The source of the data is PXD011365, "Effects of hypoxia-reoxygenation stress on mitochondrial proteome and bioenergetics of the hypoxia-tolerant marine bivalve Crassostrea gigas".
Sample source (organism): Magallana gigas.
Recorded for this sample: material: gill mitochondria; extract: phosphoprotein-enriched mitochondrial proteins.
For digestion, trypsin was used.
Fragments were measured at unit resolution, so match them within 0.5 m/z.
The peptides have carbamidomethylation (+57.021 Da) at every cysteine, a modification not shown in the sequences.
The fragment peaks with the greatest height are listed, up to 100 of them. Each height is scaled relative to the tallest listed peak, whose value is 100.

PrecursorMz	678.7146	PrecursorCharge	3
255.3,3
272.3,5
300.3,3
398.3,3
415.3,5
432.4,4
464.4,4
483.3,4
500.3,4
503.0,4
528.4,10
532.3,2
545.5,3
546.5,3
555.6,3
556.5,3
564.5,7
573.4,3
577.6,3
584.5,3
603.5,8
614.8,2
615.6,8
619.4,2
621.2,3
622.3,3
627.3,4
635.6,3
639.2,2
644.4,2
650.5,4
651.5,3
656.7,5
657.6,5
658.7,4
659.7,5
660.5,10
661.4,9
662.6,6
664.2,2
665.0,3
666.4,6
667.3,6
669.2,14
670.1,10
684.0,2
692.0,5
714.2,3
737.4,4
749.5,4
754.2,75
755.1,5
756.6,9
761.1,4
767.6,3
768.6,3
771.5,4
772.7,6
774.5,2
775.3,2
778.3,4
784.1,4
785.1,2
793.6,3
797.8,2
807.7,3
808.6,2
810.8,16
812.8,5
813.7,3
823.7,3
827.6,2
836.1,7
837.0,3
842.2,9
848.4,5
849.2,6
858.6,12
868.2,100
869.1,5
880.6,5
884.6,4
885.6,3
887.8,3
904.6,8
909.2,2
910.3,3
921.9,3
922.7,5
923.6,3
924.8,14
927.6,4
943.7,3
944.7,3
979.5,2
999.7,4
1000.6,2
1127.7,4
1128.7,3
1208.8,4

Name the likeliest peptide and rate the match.
WLDIPQLIKPEEITNPK - secure, 99%

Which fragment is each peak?
300.3 → b2
415.3 → b3
528.4 → y9++ or b4
754.2 → y13++
810.8 → y14++
868.2 → y15++
924.8 → y16++
927.6 → y8

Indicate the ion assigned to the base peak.
mz=868.2; ion=y15++; description=the last 15 residues (DIPQLIKPEEITNPK), charge 2+

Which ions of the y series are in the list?
y8, y13, y14, y15 and y16.